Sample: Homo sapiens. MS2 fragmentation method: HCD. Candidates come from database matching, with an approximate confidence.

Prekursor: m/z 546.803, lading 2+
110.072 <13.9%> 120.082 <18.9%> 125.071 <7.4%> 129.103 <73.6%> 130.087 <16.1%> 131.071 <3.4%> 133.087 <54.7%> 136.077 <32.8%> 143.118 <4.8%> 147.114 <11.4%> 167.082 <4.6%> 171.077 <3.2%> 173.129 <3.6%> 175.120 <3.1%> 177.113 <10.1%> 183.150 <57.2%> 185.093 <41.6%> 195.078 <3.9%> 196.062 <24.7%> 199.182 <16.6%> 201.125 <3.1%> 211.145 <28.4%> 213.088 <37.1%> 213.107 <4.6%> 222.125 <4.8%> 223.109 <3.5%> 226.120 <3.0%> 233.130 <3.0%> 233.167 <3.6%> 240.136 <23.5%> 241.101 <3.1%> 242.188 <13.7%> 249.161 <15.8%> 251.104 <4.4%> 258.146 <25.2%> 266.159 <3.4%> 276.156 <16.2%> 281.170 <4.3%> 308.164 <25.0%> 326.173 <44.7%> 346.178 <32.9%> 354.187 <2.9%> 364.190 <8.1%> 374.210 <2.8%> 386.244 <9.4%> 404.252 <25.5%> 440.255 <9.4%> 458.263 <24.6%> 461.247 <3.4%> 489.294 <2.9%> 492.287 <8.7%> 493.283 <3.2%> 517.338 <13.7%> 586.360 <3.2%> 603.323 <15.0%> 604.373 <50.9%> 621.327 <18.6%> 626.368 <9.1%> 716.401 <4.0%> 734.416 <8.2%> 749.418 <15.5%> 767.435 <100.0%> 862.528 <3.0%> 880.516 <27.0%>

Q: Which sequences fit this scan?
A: DPLYSIKEK
Estimated confidence: 99%

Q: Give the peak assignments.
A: [(129.103, "y1-H2O"), (130.087, "y1-NH3"), (136.077, "immonium Y"), (147.114, "y1"), (173.129, "internal-SI-CO"), (183.150, "internal-PL-CO"), (185.093, "a2"), (195.078, "b2-H2O"), (201.125, "internal-SI"), (211.145, "internal-PL"), (213.088, "b2"), (223.109, "internal-YS-CO"), (242.188, "internal-IK"), (251.104, "internal-YS"), (258.146, "y2-H2O"), (276.156, "y2"), (308.164, "b3-H2O"), (326.173, "b3"), (346.178, "internal-LYS-H2O"), (364.190, "internal-LYS"), (374.210, "internal-PLY"), (386.244, "y3-H2O"), (404.252, "y3"), (458.263, "internal-SIKE"), (489.294, "y8^2"), (492.287, "internal-YSIK"), (517.338, "y4"), (586.360, "y5-H2O"), (604.373, "y5"), (749.418, "y6-H2O"), (767.435, "y6"), (880.516, "y7")]

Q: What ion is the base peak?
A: The peak at m/z 767.435 comes from y6, that is, the last 6 residues (YSIKEK), charge 1+.